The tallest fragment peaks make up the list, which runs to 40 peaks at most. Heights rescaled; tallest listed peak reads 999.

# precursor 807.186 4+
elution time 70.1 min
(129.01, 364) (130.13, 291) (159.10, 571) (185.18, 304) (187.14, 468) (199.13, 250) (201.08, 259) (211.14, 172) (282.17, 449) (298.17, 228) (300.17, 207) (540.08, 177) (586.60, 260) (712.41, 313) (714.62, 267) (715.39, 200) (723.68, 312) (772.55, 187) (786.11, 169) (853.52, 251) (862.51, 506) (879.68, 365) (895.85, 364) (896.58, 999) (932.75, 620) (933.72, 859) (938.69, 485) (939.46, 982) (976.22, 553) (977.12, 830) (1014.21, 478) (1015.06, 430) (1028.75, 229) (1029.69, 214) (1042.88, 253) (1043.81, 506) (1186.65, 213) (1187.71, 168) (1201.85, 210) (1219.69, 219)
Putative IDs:
#1 VSLLQGDLSEKEASLLDIKEHASSLASSGLK (confidence 0.90)
Modified residues: none
Formula: C139H237N37O50
Calculated monoisotopic mass: 3224.7140 Da
Protein: ELKS/Rab6-interacting/CAST family member 1 (Erc1, Q99MI1)
Neutral mass: 3224.715 Da
Order taken from the database: V1-S2, G6-K11, E12-L15, L16-D17, I18-K19, E20-K31
Peak annotations:
y1-18 129.01
a2 159.10
b2 187.14
b3 300.17
y14^2+ 714.62
b15^2+ 786.11
y26^3+ 895.85
y27^3+ 938.69
y28^3+ 976.22
y29^3+ 1014.21
y20^2+ 1028.75
y30^3+ or b10 1042.88
y12 1186.65
y12 M+1 1187.71

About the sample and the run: In terms of species, the sample is from Mus musculus. Experimental condition: strain: Swiss; material: brain synaptic membrane fraction; time: postnatal day 15; extract: immunoprecipitation, on-bead tryptic digest. For digestion, trypsin was used. Instrument: Orbitrap Fusion Lumos, HCD. The fragment scans are low resolution (about ±0.5 m/z).